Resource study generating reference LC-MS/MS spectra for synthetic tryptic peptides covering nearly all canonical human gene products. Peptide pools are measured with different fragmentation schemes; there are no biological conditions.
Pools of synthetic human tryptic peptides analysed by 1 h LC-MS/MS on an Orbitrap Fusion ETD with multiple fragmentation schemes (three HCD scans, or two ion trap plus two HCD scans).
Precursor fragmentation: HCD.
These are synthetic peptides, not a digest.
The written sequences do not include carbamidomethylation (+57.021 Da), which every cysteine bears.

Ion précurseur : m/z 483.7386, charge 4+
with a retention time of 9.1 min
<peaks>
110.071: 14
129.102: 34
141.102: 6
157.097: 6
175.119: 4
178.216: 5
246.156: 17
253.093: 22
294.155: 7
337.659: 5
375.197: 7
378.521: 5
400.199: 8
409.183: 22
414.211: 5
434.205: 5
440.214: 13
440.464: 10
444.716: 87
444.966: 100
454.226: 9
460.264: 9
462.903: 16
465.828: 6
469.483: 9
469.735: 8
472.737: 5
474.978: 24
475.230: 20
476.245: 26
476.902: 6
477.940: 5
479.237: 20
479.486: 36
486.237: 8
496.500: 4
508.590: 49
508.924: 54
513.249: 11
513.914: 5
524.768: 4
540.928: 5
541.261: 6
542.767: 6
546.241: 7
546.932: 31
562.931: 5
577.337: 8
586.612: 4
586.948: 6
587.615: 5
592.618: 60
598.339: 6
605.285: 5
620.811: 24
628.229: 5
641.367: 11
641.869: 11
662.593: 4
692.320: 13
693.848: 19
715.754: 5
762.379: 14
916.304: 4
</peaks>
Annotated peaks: 175.119 y(1) | 246.156 y(2) | 375.197 y(3) | 476.245 y(4) | 605.285 y(5) | 692.320 y(6) | 454.226 y(8)²⁺ | 378.521 y(10)³⁺ | 693.848 y(12)²⁺ | 462.903 y(12)³⁺ | 762.379 y(13)²⁺ | 508.590 y(13)³⁺ | 546.932 y(14)³⁺ | 592.618 y(15)³⁺ | 444.716 y(15)⁴⁺ | 469.483 y(16)⁴⁺ | 157.097 b(2) | 294.155 b(3) | 409.183 b(4) | 546.241 b(5) | 400.199 b(7)²⁺ | 513.249 b(9)²⁺ | 620.811 b(11)²⁺ | 414.211 b(11)³⁺ | 486.237 b(13)³⁺ | 562.931 b(15)³⁺ | 586.612 b(16)³⁺ | 337.659 y(6)-H2O²⁺ | 440.214 b(8)-NH3²⁺ | 129.102 a(2) | 479.237 precursor-H2O⁴⁺ | 479.486 precursor-NH3⁴⁺ | 253.093 HD internal | 110.071 immonium H | 444.966 y(15)⁴⁺ 13C | 469.735 y(16)⁴⁺ 13C | 508.924 y(13)³⁺ 13C | 586.948 b(16)³⁺ 13C
Peptide candidates:
* GVHDHPRPESKSETEAR, 99%
Formula: C79H126N28O29
Calculated monoisotopic mass: 1930.9246 Da
Share of listed intensity explained: 80%
Cleavages seen: 13 of 16
Neutral mass: 1930.925 Da